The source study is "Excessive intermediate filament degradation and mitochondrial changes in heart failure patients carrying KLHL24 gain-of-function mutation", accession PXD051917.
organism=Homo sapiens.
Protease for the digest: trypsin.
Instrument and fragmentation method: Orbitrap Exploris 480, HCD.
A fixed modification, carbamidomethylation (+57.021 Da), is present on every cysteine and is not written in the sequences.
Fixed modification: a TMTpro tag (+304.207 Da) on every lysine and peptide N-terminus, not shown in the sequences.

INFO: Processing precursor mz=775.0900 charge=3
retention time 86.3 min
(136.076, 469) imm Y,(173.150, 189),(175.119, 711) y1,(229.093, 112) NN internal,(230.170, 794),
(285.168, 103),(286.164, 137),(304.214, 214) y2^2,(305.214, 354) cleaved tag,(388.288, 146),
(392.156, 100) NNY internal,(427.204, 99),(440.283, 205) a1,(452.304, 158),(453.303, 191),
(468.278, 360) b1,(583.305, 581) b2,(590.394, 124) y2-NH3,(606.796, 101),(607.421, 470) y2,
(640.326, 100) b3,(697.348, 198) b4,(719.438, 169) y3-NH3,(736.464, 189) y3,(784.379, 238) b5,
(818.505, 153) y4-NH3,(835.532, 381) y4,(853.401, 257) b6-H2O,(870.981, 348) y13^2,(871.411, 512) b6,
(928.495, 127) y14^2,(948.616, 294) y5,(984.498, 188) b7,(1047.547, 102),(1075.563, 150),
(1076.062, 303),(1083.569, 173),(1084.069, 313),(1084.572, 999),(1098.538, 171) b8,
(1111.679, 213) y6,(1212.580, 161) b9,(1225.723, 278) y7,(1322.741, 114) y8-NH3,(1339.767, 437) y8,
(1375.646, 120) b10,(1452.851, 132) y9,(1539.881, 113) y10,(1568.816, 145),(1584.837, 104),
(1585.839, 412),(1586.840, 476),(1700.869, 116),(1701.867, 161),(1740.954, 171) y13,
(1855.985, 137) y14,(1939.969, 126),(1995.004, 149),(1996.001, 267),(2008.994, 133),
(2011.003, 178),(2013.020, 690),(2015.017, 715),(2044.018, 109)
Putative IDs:
  YDGGSSINNYIVEKR	0.99
PTMs: only the fixed ones
Calculated mass: 2322.2465 Da
Intensity explained: 54%
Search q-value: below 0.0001
Protein: Titin (TTN, Q8WZ42)
Order not fixed by the main ion series: none